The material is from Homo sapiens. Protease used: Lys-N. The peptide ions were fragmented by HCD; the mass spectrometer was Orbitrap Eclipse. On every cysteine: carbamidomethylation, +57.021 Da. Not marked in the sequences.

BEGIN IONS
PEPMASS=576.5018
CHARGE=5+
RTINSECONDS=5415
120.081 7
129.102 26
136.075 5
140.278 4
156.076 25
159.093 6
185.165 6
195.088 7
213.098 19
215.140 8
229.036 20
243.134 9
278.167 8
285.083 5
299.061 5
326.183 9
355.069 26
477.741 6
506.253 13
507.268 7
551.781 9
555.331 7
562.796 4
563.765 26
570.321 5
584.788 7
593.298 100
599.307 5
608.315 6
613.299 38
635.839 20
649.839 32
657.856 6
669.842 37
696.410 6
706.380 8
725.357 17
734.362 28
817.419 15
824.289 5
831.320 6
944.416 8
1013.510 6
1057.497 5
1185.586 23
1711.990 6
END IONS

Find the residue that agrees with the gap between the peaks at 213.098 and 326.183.
For a gap of 113.085, the match is leucine or isoleucine (L/I), with residue mass 113.084.

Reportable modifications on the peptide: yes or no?
None.

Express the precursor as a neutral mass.
By the relation M = (m/z − 1.00728) × 5, M is 2877.473 Da.

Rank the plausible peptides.
1) KLLFGHSTEGDILELVDGHFDTKIGH | near certain

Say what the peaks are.
593.30 -> b11++, 613.30 -> y11++, 669.84 -> y12++, 649.84 -> b12++, 734.36 -> y13++, 563.77 -> y10++, 156.08 -> y1+, 1185.59 -> b11+, 213.10 -> y2+, 725.36 -> y13-H2O++, 817.42 -> y7+, 506.25 -> y9++, 326.18 -> y3+, 243.13 -> int(LE), 278.17 -> y5++, 706.38 -> b13++, 215.14 -> int(LE-CO), 195.09 -> y2-H2O+, 507.27 -> b9++, 120.08 -> Imm-F, 584.79 -> b11-NH3++, 477.74 -> y8++, 696.41 -> b6+

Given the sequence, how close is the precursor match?
m/z (calc) = 576.5005; error = +2.3 ppm.

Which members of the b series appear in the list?
b6, b9, b11, b12 and b13.

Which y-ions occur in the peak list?
y1, y2, y3, y5, y7, y8, y9, y10, y11, y12 and y13.